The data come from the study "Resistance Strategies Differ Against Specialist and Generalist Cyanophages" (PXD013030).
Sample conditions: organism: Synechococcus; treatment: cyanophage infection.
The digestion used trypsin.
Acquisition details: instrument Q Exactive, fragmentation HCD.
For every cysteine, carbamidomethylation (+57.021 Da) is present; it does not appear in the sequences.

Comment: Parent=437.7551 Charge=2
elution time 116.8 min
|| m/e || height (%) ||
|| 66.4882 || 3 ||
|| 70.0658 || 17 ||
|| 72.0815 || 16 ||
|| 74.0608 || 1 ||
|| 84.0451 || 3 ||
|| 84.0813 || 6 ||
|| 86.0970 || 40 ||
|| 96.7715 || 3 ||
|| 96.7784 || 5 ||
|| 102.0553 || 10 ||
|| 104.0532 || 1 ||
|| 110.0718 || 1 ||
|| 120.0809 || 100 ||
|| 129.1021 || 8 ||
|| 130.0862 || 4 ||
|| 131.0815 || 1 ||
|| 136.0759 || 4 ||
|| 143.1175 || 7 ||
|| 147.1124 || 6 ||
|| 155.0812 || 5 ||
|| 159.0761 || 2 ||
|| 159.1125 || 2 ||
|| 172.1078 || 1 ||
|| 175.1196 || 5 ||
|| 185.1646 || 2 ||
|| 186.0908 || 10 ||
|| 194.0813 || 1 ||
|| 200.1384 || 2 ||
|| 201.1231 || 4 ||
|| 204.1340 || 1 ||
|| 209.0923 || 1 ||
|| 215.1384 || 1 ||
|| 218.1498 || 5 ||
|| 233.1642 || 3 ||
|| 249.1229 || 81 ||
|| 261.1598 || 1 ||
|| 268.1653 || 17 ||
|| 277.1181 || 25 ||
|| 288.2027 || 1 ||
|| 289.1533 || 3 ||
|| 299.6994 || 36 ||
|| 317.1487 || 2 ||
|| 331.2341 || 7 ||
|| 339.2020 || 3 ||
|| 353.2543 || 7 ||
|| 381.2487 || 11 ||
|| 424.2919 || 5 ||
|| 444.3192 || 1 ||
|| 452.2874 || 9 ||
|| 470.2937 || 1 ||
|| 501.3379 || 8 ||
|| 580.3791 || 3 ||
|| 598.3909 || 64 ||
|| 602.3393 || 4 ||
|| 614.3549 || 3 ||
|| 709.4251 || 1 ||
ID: FEPGLLAK
Reliability: 99%
Mods: none
Molecular formula: C42H67N9O11
Backbone bonds with an ion: 6 of 7
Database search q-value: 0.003
Neutral mass: 873.496 Da
Peptide ends: one end was not made by the enzyme
Order not fixed by the main ion series: F1-E2
Ion assignments: imm P (70.07) | imm E-18 (84.05) | imm K-17 (84.08) | imm L/I (86.10) | imm E (102.06) | imm F (120.08) | y1-18 (129.10) | y1-17 (130.09) | y1 (147.11) | internal PG (155.08) | y2-18 (200.14) | y2-17 (201.12) | y2 (218.15) | a2 (249.12) | internal PGL (268.17) | b2 (277.12) | y6^2+ (299.70) | y3 (331.23) | internal PGLL (381.25) | y4 (444.32) | internal PGLLA (452.29) | y5 (501.34) | y6 (598.39) | y7-18 (709.43)